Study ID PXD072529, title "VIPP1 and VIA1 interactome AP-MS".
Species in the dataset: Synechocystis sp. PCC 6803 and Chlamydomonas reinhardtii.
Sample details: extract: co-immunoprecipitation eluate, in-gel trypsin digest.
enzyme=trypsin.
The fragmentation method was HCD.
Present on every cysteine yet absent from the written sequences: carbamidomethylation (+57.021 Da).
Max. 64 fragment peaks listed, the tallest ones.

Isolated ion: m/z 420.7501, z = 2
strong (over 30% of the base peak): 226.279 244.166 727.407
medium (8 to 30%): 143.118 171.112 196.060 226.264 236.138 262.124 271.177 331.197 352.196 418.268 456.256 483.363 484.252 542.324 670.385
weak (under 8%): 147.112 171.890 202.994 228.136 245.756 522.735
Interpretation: LGGAAAGVPK, probability 0.99
PTMs: none
Elemental formula: C37H65N11O11
Share of listed intensity explained: 39%
Cleavages seen: 6 of 9
From protein: Isocitrate lyase (CHLRE_03g149250v5, A0A2K3DVM0)
Residues: 250-259
Taxon: Chlamydomonas reinhardtii
Measured neutral mass: 839.486 Da
Fragment matches: a2+ (143.12) | y1+ (147.11) | b2+ (171.11) | b3+ (228.14) | y2+ (244.17) | b5-H2O+ (352.20) | y6+ (542.32) | y8+ (670.39) | y9+ (727.41)